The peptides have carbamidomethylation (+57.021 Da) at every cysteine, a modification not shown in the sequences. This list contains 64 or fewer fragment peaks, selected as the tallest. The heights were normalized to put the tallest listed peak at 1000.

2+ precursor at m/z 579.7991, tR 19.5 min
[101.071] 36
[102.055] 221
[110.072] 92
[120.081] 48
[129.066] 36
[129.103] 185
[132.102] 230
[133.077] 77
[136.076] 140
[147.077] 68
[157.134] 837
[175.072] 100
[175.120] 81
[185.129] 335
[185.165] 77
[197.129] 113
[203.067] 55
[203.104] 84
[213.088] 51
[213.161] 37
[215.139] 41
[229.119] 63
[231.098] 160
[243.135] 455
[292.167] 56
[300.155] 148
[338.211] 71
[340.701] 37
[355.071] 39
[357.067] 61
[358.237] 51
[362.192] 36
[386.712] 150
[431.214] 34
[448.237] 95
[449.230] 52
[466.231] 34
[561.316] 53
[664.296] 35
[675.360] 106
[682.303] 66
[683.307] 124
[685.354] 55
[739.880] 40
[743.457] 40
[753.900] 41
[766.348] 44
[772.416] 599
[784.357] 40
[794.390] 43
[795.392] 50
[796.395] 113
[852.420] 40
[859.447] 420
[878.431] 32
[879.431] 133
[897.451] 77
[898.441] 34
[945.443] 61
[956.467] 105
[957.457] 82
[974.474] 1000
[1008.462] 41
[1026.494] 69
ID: AIDSPNLCLR
Conf.: 99%
Precursor mass error: -2.3 ppm | Bond coverage: 7 of 9 | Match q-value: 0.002 | Protein match: Transmembrane protein 190 (TMEM190, Q8WZ59) | Protein positions: 48-57 | Stretches of unproven order: A1-I2, C8-L9
Fragment annotation: y1 175.120, y3 448.237, y4 561.316, y5 675.360, y6 772.416, y6(2+) 386.712, y7 859.447, y8 974.474, b2 185.129, b3 300.155, y3-NH3 431.214, y8-H2O 956.467, y8-NH3 957.457, b5-H2O 466.231, a2 157.134, int DS-CO 175.072, int DS 203.067, int ID 229.119

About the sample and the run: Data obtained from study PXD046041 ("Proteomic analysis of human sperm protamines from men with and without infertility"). The sample was prepared from Homo sapiens. Sample conditions: material: sperm; extract: acid-extracted protamines, gel bands of protamine 1 and 2. Digestion protease: trypsin. Spectrometer: Orbitrap Fusion Lumos.